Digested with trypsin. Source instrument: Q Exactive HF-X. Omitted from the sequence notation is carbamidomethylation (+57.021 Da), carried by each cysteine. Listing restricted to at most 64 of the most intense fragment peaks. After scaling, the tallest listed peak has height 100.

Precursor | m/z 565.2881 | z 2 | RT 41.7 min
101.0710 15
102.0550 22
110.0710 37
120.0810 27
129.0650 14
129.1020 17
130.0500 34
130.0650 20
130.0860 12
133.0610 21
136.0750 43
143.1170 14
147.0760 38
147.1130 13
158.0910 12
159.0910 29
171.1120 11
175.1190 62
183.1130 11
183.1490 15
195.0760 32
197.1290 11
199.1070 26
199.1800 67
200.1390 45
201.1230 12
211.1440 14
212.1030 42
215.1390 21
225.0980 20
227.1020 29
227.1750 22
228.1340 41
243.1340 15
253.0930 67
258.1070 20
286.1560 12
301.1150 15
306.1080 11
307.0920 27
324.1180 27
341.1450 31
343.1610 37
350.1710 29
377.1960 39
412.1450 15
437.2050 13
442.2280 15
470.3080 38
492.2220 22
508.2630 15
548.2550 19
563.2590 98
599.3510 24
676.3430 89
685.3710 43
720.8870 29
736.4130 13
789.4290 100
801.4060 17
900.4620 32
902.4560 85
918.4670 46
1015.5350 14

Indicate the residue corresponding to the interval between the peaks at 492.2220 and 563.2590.
The gap amounts to 71.0370; the matching residue is alanine (A) at residue mass 71.0371.

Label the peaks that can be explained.
175.1190 y1 | 377.1960 y3 | 492.2220 y4 | 563.2590 y5 | 676.3430 y6 | 789.4290 y7 | 918.4670 y8 | 508.2630 y9++ | 212.1030 b2 | 341.1450 b3 | 158.0910 y1-NH3 | 900.4620 y8-H2O | 195.0760 b2-NH3 | 324.1180 b3-NH3 | 437.2050 b4-NH3 | 102.0550 Imm-E

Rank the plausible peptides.
1. NPELLADMAR (prob. 0.99)

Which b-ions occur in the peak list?
b2 and b3.

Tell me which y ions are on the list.
y1, y3, y4, y5, y6, y7, y8 and y9.